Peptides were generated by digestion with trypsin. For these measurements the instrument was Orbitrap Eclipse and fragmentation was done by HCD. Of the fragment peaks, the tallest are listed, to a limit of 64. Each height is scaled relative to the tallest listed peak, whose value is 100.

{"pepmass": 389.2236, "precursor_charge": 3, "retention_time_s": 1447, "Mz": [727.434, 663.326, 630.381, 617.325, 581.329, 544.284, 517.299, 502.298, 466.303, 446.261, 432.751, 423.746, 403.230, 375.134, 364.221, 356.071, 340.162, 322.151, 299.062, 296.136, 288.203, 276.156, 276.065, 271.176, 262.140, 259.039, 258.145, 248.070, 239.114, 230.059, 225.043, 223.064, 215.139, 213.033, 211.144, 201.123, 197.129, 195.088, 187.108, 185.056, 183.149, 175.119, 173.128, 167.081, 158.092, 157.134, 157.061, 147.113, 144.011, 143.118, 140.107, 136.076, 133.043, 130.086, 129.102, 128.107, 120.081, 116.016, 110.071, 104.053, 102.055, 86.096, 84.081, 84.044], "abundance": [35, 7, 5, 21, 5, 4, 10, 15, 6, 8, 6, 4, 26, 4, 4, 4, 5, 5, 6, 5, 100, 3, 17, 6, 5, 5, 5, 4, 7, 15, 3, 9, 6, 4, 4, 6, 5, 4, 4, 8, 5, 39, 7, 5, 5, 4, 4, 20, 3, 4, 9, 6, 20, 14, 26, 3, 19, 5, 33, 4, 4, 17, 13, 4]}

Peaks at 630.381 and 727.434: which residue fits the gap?
Observed 97.053, residue mass 97.053, matched to proline (P).

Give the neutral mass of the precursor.
Evaluating 3 × (m/z − 1.00728) gives 1164.649 Da.

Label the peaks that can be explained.
84.081 immonium K-NH3 | 86.096 immonium L/I | 110.071 immonium H | 129.102 y1-H2O | 130.086 y1-NH3 | 147.113 y1 | 173.128 a2 | 201.123 b2 | 262.140 y2 | 322.151 internal TTH-H2O | 340.162 internal TTH | 364.221 y6++ | 423.746 y7-H2O++ | 432.751 y7++ | 446.261 y3 | 466.303 internal PLAK(+56.03) | 517.299 y4 | 581.329 internal PLAK(+56.03)D | 630.381 y5 | 727.434 y6

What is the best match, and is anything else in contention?
- VTTHPLAK(+56.03)DK (confidence 0.90)

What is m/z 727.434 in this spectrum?
The identity of the m/z 727.434 peak is y6: the last 6 residues (PLAKDK), charge 1+.

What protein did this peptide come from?
Parkinson disease protein 7 (PARK7, Q99497, Homo sapiens), residues 123 to 132.